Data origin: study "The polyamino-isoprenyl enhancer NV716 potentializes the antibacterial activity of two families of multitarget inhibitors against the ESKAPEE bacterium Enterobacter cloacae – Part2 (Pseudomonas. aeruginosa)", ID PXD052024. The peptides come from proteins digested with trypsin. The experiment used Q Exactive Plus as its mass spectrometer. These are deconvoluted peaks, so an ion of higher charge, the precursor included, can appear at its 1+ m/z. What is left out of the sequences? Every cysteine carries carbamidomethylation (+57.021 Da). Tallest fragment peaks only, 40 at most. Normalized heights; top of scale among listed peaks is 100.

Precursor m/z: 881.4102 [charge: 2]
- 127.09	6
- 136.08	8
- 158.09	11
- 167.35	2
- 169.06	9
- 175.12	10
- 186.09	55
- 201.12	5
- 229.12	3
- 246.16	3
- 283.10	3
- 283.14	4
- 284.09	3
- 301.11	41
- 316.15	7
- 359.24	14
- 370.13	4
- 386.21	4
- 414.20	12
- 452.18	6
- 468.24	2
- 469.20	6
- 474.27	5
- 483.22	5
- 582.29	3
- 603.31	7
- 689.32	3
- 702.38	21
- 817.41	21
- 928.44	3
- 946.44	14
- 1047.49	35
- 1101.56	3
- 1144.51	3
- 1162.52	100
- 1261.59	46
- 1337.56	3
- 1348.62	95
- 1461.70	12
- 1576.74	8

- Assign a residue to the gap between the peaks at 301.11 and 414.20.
  The observed gap, 113.09, agrees with the residue mass of leucine or isoleucine (L/I), 113.08.

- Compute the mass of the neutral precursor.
  It is 1760.806 Da, since (m/z − 1.00728) × 2 gives that value.

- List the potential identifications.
  NADLSVDTEDVEDLAR [confident, 99%]

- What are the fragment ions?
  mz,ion
1162.52,y10
1348.62,y12
186.09,b2
1261.59,y11
301.11,b3
1047.49,y9
702.38,y6
817.41,y7
359.24,y3
946.44,y8
414.20,b4
1461.70,y13
158.09,a2
175.12,y1
169.06,b2-NH3
1576.74,y14
603.31,y5
316.15,internal DLS
474.27,y4
201.12,internal LS
483.22,b5-H2O
386.21,a4
283.10,b3-H2O
229.12,internal DL
1144.51,y10-H2O
284.09,b3-NH3
246.16,y2
582.29,b6-H2O
928.44,y8-H2O

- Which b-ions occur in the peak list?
  b2, b3 and b4.

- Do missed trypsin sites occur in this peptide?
  None.

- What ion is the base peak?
  The peak at m/z 1162.52 comes from y10, that is, the last 10 residues (DTEDVEDLAR), charge 1+.